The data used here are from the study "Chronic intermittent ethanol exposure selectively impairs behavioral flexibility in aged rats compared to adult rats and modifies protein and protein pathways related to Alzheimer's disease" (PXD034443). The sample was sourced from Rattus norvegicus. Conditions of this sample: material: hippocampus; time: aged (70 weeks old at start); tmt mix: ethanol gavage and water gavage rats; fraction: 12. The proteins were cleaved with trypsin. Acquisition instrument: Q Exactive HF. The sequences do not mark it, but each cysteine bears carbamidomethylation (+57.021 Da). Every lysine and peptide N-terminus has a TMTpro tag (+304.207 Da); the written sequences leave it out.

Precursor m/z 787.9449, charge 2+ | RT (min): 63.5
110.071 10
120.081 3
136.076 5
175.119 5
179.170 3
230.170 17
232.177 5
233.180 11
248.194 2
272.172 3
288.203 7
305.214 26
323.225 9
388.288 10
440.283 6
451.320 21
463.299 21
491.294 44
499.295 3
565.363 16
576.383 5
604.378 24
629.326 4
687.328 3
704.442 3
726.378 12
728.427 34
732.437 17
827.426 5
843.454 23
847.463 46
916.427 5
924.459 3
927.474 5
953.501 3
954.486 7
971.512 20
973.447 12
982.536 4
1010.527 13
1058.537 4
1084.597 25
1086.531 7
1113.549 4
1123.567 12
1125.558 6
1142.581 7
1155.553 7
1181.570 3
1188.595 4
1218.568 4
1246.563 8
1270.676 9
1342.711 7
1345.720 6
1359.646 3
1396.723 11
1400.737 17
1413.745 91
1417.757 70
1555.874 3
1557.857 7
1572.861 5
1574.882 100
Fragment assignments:
y1 +K: 451.320
y2 +N: 565.363
y3 +Y: 728.427
y4 +D: 843.454
y5 +Q: 971.512
y6 +L: 1084.597
b1 +W: 491.294
b2 +L: 604.378
b3 +Q: 732.437
b4 +D: 847.463
b5 +Y: 1010.527
y5-H2O: 953.501
y5-NH3: 954.486
a1: 463.299
a2: 576.383
a3: 704.442
a5: 982.536
p: 1574.882
Y immonium: 136.076
tag ion: 305.214
Possible identities: {"WLQDYNK": 0.99}
Modified residues: only the fixed ones
Molecular formula: C61[13C]14H113N13[15N]4O19
Monoisotopic mass: 1573.8750 Da
Matched intensity: 51%
Bond coverage: 6 of 6
From protein: ATP synthase subunit s, mitochondrial (Dmac2l, Q5XIM4)
Location: 70-76
Neutral mass: 1573.875 Da